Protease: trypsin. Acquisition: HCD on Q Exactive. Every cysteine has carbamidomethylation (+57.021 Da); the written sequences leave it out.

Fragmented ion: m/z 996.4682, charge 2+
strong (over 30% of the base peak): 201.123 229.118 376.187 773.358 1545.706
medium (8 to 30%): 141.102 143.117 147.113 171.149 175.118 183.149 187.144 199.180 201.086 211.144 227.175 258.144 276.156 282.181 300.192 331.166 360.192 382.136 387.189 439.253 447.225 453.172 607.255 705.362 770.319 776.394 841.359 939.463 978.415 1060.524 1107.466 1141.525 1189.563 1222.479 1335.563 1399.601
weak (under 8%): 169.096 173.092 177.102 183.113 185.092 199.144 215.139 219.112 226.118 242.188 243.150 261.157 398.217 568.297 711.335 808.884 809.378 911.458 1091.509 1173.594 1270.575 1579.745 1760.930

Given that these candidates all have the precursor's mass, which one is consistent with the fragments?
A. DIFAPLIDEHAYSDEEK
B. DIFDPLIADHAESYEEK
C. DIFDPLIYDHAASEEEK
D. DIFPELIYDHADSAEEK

Answer: A, DIFAPLIDEHAYSDEEK.

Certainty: 0.99
Annotation: 141.102 is internal AP-CO | 147.113 is y1 | 169.096 is internal AP | 183.149 is internal PL-CO | 199.180 is internal LI-CO | 201.123 is a2 | 211.144 is internal PL | 219.112 is internal FA | 227.175 is internal LI | 229.118 is b2 | 258.144 is y2-H2O | 261.157 is internal IF | 276.156 is y2 | 282.181 is internal APL | 376.187 is b3 | 382.136 is internal DEH | 387.189 is y3-H2O | 439.253 is internal PLID | 447.225 is b4 | 453.172 is internal DEHA | 568.297 is internal PLIDE | 607.255 is y5 | 770.319 is y6 | 773.358 is y13^2 | 808.884 is y14^2 | 841.359 is y7 | 978.415 is y8 | 1107.466 is y9 | 1222.479 is y10 | 1335.563 is y11 | 1545.706 is y13